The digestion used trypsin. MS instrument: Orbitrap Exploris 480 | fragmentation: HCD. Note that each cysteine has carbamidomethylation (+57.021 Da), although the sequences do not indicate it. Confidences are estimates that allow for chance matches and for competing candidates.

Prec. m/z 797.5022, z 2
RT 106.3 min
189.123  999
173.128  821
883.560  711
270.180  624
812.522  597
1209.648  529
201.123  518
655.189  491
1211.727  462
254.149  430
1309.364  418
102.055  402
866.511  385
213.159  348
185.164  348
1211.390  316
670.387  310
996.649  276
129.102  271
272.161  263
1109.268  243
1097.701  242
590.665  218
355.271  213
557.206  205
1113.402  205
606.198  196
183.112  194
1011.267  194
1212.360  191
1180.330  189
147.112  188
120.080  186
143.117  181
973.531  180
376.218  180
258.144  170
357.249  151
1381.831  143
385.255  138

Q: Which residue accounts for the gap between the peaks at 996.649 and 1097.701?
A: The match is threonine (T): gap 101.052, residue mass 101.048.

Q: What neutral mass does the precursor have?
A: 1592.990 Da, which is the difference m/z − 1.00728 multiplied by 2.

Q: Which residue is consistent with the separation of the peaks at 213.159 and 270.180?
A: The residue matching the gap of 57.021 is glycine (G), residue mass 57.021.

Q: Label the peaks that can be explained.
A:
ion	m/z
y(1)	147.11
y(3)	376.22
y(7)	812.52
y(8)	883.56
y(9)	996.65
y(10)	1097.70
y(11)	1211.73
y(13)	1381.83
b(2)	213.16
b(3)	270.18
y(1)-H2O	129.10
y(2)-NH3	258.14
a(2)	185.16

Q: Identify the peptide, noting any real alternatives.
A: VLGINTIAPILLTQK
How sure: 99%